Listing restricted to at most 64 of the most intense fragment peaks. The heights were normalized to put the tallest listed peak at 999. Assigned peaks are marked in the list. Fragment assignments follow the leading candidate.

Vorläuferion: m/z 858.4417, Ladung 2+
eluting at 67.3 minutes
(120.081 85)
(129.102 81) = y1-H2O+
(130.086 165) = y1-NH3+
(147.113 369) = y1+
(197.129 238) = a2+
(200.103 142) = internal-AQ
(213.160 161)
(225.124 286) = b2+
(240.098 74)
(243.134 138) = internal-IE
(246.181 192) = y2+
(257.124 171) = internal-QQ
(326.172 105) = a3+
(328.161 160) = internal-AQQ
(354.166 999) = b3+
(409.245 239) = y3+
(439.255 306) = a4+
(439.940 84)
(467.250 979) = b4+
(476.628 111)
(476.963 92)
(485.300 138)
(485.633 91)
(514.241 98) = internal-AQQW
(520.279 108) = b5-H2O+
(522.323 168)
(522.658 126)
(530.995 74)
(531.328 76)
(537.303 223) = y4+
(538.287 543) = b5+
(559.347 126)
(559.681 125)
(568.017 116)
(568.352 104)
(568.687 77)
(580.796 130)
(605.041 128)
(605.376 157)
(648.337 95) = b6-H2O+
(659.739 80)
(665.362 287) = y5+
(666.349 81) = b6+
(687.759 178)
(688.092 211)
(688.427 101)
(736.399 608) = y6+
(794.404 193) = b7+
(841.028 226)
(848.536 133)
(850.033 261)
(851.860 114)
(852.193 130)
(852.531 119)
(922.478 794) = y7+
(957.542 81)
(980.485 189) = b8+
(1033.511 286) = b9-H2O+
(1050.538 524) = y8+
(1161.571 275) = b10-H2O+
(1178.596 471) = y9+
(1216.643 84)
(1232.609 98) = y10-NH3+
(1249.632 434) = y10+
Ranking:
1. (pyro)-QIELAQQWAQQYVK (confidence 99%)
PTMs: cyclisation to pyroglutamate on the N-terminus | Elemental formula: C79H118N20O23 | Calculated mass: 1714.8679 Da | Precursor mass error: +0.6 ppm | Matched intensity: 71% | Cleavages seen: 12 of 13 | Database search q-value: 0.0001 | Precursor neutral mass: 1714.869 Da | Order not fixed by the main ion series: Q1-I2

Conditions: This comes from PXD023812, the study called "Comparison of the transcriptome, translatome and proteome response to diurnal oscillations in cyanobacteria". Sample source (organism): Synechocystis sp. PCC 6803 substr. GT-I. The study asks why oscillating transcription under day-night cycles does not translate into oscillating protein levels in cyanobacteria. Synechocystis sp. PCC 6803 was grown in a turbidostat photobioreactor under an artificial sinusoidal day-night light regime and sampled at five diurnal time points in duplicate. The runs are the shotgun proteomics layer of a transcriptome, translatome and proteome comparison. Sample conditions: strain: PCC 6803 substrain GT-I; material: cells; medium: BG-11; setting: turbidostat photobioreactor, artificial day-night light regime, 7% CO2. The protease used was trypsin. Spectra from Q Exactive HF, fragmentation method HCD.